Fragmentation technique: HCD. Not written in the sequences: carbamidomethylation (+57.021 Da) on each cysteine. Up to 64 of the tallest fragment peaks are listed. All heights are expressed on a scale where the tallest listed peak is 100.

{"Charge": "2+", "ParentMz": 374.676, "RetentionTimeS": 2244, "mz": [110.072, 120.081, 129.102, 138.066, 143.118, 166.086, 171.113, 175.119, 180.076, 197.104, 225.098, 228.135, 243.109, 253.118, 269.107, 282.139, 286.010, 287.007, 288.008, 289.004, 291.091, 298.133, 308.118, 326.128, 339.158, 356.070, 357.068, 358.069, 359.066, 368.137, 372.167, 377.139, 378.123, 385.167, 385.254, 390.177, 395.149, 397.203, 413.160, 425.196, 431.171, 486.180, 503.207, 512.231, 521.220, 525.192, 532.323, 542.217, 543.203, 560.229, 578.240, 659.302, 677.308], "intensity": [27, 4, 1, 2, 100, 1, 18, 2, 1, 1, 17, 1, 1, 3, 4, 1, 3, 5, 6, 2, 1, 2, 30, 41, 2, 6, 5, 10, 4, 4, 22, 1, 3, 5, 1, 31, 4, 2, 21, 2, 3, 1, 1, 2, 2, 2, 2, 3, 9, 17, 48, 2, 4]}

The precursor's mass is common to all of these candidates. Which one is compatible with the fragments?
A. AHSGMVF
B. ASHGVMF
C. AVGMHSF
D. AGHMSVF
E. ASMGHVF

The answer is C, AVGMHSF. Matched fragment ions of the b and y series: 3 for A, 3 for B, 9 for C, 3 for D and 3 for E.

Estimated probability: 0.99
Fragment annotation:
110.072,imm H
120.081,imm F
143.118,a2
166.086,y1
171.113,b2
197.104,internal HS-CO
225.098,internal HS
228.135,b3
253.118,y2
269.107,internal MH
326.128,internal GMH
339.158,y6^2
372.167,y3-H2O
390.177,y3
413.160,internal GMHS
425.196,internal VGMH
503.207,y4-H2O
521.220,y4
560.229,y5-H2O
578.240,y5
659.302,y6-H2O
677.308,y6